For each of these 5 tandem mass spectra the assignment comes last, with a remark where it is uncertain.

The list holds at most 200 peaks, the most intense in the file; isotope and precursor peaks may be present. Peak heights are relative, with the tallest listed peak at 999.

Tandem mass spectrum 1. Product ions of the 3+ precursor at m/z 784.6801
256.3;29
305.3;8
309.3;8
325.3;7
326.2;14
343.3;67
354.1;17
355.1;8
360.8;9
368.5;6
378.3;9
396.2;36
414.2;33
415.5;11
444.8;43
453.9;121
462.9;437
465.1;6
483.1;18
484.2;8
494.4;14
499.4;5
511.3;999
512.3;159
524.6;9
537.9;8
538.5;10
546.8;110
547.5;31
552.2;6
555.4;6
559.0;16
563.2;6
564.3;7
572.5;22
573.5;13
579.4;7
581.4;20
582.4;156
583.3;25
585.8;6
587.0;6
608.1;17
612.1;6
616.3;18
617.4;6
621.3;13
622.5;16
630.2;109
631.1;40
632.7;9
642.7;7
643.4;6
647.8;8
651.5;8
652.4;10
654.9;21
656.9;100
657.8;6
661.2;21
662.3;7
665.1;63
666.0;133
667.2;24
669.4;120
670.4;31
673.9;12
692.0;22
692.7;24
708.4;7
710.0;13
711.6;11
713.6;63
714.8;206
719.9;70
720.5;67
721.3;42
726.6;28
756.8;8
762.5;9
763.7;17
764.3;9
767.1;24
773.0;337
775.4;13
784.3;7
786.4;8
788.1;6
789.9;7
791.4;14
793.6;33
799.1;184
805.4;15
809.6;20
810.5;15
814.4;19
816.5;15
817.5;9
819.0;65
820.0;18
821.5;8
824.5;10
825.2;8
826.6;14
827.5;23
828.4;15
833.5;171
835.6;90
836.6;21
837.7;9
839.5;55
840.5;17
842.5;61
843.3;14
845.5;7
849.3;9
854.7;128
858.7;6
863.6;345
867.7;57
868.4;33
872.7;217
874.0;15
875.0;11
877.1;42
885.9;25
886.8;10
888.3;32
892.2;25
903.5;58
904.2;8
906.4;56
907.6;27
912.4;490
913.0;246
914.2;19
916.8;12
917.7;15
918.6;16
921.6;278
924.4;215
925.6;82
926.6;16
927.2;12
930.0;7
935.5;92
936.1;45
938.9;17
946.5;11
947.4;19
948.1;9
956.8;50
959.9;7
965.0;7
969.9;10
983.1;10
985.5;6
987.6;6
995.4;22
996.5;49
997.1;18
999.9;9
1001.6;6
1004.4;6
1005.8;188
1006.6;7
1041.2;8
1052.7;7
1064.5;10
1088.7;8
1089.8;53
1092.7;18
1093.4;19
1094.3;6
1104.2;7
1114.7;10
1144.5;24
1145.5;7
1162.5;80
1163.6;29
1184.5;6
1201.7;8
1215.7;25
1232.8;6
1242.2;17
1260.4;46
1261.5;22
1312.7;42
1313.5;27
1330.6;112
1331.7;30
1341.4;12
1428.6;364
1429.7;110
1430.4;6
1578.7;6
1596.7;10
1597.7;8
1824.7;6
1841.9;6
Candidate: (-17.03)-QELESLRSS(+79.97)S(+79.97)PAPASSAPAPAR (0.50); alternatively (-17.03)-QELESLRS(+79.97)SS(+79.97)PAPASSAPAPAR (0.30); alternatively (-17.03)-QELESLRS(+79.97)S(+79.97)SPAPASSAPAPAR (0.05); alternatively (-17.03)-QELES(+79.97)LRSSS(+79.97)PAPASSAPAPAR (0.05)
Fragment annotation (top candidate): y5++ (256.3) | y3 (343.3) | y4-H2O (396.2) | y4 (414.2) | y10++ (462.9) | y5 (511.3) | y5 isotope (512.3) | y12++ (546.8) | y13-H3PO4++ (581.4) | y6 (582.4) | y6 isotope (583.3) | y13++ or b11-H3PO4++ (630.2) | b12-H3PO4++ (666.0) | y7 (669.4) | b15-H3PO4++ (793.6) | b14++ (799.1) | y9 (827.5) | y9 isotope (828.4) | b15-H2O++ (833.5) | y16++ (835.6) | b7 (839.5) | b7 isotope (840.5) | b15++ (842.5) | b17-H3PO4++ (872.7) | b16++ (885.9) | y17++ (892.2) | y10-H2O (906.4) | y10-H2O isotope (907.6) | b17-H2O++ (912.4) | b17++ (921.6) | y10 (924.4) | y18++ (935.5) | b19-H2O++ (996.5) | b19++ (1005.8) | b10-H3PO4 (1162.5) | b10-H3PO4 isotope (1163.6) | b10 (1260.4) | b10 isotope (1261.5) | b12-H3PO4 (1330.6) | b12-H3PO4 isotope (1331.7) | b12 (1428.6) | b12 isotope (1429.7)

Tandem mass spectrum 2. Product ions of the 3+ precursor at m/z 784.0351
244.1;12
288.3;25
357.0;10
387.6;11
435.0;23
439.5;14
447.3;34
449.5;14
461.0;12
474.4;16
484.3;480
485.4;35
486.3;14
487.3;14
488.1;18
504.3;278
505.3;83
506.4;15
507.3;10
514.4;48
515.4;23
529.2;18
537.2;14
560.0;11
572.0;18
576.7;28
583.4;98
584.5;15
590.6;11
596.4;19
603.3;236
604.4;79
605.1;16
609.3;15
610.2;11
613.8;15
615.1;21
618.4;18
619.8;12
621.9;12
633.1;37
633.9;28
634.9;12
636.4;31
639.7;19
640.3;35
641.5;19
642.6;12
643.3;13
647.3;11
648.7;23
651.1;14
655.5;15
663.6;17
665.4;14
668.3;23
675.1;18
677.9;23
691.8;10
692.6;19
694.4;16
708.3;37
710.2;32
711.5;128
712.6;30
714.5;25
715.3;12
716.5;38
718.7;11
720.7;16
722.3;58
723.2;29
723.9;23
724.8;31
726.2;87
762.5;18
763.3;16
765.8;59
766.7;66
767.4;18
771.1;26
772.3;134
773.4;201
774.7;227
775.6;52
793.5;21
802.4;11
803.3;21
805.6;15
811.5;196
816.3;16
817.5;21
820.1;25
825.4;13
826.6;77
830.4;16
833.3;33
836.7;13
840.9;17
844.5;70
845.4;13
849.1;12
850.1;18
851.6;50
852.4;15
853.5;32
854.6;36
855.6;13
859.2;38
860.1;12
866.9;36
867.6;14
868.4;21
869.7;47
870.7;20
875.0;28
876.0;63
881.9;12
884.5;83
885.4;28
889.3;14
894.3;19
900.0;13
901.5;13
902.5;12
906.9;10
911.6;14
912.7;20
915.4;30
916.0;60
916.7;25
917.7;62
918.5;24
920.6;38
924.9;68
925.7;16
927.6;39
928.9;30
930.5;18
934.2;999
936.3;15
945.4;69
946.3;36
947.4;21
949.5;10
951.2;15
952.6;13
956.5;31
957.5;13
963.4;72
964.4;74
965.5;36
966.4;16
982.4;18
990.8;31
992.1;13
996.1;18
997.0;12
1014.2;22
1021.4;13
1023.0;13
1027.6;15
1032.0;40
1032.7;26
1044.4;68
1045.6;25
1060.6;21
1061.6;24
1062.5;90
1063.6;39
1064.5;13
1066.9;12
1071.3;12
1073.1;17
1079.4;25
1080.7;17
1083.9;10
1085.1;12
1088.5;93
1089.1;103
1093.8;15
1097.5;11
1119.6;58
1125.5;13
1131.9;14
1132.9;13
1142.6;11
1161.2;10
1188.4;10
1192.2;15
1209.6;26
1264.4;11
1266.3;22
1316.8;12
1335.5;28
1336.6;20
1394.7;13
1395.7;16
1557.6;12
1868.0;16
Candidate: VPLEAGS(+79.97)SSDGEGQSSAQVPVLR (0.60); alternatively VPLEAGSS(+79.97)SDGEGQSSAQVPVLR (0.25); alternatively VPLEAGSSS(+79.97)DGEGQSSAQVPVLR (0.10)
Fragment annotation (top candidate): y2 (288.3) | y4 (484.3) | y4 isotope (485.4) | y5 (583.4) | y5 isotope (584.5) | y6 (711.5) | y6 isotope (712.6) | b17-H2O++ (811.5) | y8-H2O (851.6) | y8-H2O isotope (852.4) | y8 (869.7) | y8 isotope (870.7) | b18++ (884.5) | b19++ (934.2) | b21++ (1032.0) | b11-H2O (1062.5) | b11-H2O isotope (1063.6) | b22++ (1088.5) | b12 (1209.6)

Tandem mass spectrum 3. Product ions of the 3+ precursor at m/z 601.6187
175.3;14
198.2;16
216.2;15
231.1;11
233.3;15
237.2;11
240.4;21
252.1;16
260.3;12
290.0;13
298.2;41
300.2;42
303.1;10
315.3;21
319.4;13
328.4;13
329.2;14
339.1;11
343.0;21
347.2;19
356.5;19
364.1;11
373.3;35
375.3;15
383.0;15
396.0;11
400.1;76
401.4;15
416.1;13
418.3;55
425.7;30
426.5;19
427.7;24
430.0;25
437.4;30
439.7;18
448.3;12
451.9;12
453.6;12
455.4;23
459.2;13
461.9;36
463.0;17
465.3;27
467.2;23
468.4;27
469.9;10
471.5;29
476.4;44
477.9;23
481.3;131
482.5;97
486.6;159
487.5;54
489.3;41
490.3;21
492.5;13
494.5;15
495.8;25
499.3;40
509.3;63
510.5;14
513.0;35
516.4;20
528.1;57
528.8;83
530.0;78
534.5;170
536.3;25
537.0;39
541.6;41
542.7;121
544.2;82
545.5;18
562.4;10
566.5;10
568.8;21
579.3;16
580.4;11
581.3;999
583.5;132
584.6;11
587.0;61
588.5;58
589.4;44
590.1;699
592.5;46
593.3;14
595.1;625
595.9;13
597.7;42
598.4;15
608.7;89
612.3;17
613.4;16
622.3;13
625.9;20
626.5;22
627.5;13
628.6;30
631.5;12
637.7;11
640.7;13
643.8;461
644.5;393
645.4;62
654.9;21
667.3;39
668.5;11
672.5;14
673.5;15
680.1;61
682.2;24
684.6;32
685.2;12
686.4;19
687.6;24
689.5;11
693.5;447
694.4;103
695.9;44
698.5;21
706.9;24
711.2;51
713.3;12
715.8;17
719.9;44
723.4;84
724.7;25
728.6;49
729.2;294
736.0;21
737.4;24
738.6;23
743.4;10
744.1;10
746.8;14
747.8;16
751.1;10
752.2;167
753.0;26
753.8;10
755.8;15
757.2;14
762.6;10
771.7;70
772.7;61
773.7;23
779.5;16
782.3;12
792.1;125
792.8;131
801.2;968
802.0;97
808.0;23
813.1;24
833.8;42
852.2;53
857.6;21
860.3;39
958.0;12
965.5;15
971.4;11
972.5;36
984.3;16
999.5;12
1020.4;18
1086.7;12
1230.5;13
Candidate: TTGSAVAS(+79.97)PTTGYRPTR (0.95)
Fragment annotation: y3 (373.3) | b5 (418.3) | y8++ (476.4) | y13+++ (486.6) | b6-H2O (499.3) | y15+++ (534.5) | y11-H3PO4++ (595.1) | y10++ (608.7) | y11++ (643.8) | y12++ (693.5) | y14-H3PO4++ (723.4) | y13++ (729.2) | y15-H3PO4++ (752.2) | y15-H2O++ (792.1) | y15++ (801.2) | b9 (852.2)

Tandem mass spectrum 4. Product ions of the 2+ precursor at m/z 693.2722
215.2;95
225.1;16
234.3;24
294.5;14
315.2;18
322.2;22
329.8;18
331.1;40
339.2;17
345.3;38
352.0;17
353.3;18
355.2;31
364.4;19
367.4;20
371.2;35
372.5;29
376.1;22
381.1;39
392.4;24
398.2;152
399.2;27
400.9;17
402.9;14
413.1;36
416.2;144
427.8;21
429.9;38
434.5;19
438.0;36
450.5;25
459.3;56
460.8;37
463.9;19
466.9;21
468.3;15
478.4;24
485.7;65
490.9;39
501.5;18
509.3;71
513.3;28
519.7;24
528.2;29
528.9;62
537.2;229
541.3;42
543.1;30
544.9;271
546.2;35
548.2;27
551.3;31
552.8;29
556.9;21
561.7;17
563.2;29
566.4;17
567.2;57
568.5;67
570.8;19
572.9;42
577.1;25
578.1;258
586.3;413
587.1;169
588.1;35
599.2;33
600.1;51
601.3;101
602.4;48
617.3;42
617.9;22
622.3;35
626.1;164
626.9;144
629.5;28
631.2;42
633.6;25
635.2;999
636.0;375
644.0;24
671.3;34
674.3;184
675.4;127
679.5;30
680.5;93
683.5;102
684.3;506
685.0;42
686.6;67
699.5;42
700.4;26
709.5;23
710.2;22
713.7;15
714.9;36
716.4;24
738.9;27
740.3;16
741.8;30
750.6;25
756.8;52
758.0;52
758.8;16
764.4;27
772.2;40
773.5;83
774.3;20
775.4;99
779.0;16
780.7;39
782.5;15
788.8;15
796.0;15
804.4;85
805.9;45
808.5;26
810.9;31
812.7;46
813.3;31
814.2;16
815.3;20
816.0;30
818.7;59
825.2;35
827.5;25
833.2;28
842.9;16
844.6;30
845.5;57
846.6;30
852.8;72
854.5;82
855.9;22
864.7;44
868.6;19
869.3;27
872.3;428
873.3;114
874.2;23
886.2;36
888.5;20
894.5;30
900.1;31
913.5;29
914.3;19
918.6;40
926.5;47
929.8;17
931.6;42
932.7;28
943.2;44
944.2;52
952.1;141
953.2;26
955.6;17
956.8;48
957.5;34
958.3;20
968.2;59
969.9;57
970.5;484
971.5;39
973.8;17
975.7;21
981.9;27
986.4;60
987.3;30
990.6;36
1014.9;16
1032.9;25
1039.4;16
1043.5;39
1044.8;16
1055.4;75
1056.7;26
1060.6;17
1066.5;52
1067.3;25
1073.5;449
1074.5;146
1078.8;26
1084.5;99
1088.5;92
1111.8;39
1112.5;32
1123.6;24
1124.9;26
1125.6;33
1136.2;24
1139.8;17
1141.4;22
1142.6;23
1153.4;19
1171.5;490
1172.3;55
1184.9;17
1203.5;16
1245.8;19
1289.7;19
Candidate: TLSNPTGS(+79.97)S(+79.97)SFK (0.55); alternatively TLSNPTGS(+79.97)SS(+79.97)FK (0.25); alternatively TLSNPTGSS(+79.97)S(+79.97)FK (0.20)
Fragment annotation (top candidate): b2 (215.2) | b4-H2O (398.2) | b4 (416.2) | b5 (513.3) | y10-H3PO4++ (537.2) | y4 (548.2) | y10++ (586.3) | y5-H3PO4 (617.3) | y6-H3PO4 (674.3) | precursor-H2O++ (684.3) | y6 (772.2) | y7-H3PO4 (775.4) | y8-H3PO4 (872.3) | y8 (970.5) | y8 isotope (971.5) | y9-H3PO4 (986.4) | y10-H3PO4 (1073.5) | y9 (1084.5) | y10 (1171.5) | y10 isotope (1172.3)

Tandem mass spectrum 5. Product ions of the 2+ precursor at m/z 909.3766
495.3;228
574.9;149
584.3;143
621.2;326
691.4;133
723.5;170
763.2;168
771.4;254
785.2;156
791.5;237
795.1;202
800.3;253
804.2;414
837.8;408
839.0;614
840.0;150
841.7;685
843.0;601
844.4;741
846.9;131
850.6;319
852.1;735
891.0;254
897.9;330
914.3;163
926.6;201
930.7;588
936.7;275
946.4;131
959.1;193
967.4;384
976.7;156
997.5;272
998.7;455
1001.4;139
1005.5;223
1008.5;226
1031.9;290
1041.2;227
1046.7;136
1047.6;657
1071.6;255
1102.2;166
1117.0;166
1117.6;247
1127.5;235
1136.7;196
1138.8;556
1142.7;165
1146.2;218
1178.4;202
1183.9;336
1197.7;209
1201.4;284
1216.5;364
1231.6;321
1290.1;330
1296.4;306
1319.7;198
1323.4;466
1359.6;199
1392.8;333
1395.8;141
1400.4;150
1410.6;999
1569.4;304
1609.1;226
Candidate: (-17.03)-QQPASPVT(+79.97)PEVVSDADD (0.80); alternatively (-17.03)-QQPASPVTPEVVS(+79.97)DADD (0.10); alternatively (-17.03)-QQPAS(+79.97)PVTPEVVSDADD (0.05)
Fragment annotation (top candidate): y6 (621.2) | b7 (691.4) | y9 (946.4) | b12 (1296.4) | y12 (1323.4) | y13 (1410.6)

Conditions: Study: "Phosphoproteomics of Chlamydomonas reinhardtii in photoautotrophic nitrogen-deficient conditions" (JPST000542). The study asks which phosphorylation events depend on the kinase TAR1 in Chlamydomonas reinhardtii under photoautotrophic nitrogen-deficient conditions with air containing 5% CO2. Wild type, the tar1-1 mutant and a third line (C1, probably a complemented line) were sampled at 0, 0.5 and 6 h, with four replicates each, for phosphoproteomics. Digestion enzyme: trypsin. Tandem mass spectra were obtained on LTQ Orbitrap. Fragment masses are of low resolution, good to about 0.5 m/z.